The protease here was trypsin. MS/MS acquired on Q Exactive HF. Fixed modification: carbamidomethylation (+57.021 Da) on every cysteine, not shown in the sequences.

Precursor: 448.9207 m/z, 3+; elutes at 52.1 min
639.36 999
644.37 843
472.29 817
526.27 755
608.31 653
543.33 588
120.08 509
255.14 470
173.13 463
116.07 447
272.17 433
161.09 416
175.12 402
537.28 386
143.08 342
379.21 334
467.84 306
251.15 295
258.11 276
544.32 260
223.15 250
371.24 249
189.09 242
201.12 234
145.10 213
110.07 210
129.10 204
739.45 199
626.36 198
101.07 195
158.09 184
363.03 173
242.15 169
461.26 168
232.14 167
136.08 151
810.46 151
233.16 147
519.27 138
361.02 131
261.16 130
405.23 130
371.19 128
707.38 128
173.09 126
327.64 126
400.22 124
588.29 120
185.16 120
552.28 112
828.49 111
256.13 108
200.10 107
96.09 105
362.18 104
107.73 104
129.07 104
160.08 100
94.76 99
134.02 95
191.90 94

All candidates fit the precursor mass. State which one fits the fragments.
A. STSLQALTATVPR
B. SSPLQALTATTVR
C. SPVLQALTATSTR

Option: A; peptide: STSLQALTATVPR. The b and y ions that match come to 9 for A, 1 for B and 2 for C.

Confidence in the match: 0.99
Annotated peaks: y6 644.37, y4 472.29, y5 543.33, y2-NH3 255.14, y2 272.17, a2 161.09, y1 175.12, b3-H2O 258.11, y3 371.24, b2 189.09, y7-H2O 739.45, y6-H2O 626.36, imm. Q 101.07, y1-NH3 158.09, b4-H2O 371.19, b6 588.29, y8 828.49